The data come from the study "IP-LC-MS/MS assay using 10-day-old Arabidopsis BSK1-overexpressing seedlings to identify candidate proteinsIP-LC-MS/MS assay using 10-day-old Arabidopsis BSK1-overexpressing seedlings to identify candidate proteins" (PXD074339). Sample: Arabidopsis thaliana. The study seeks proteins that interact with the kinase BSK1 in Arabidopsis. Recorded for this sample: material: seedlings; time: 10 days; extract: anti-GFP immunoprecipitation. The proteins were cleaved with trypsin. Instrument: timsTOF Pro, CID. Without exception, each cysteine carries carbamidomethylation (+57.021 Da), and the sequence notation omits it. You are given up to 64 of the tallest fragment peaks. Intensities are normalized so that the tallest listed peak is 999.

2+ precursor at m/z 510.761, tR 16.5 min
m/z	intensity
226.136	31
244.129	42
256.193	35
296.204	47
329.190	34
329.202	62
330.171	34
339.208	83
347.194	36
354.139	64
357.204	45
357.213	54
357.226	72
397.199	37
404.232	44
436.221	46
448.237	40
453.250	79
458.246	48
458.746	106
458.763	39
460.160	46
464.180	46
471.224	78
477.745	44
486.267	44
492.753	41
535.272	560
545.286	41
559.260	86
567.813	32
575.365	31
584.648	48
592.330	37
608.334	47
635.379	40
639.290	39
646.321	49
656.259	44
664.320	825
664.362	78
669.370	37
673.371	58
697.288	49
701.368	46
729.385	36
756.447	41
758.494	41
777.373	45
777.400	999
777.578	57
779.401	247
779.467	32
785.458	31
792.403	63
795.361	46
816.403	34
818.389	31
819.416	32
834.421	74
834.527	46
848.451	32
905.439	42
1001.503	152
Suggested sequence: DKLESLCR
Chance of being right: 98%
Other contenders: n/a
Modifications: only the fixed ones
Molecular formula: C41H73N13O15S
Monoisotopic mass: 1019.5070 Da
Cleavages seen: 5 of 7
Measured neutral mass: 1019.507 Da
Order taken from the database: L6-R8
Peak annotations:
  448.237 y3
  535.272 y4
  664.320 y5
  777.400 y6
  453.250 y7^2
  244.129 b2
  357.213 b3
  486.267 b4
  339.208 b3-18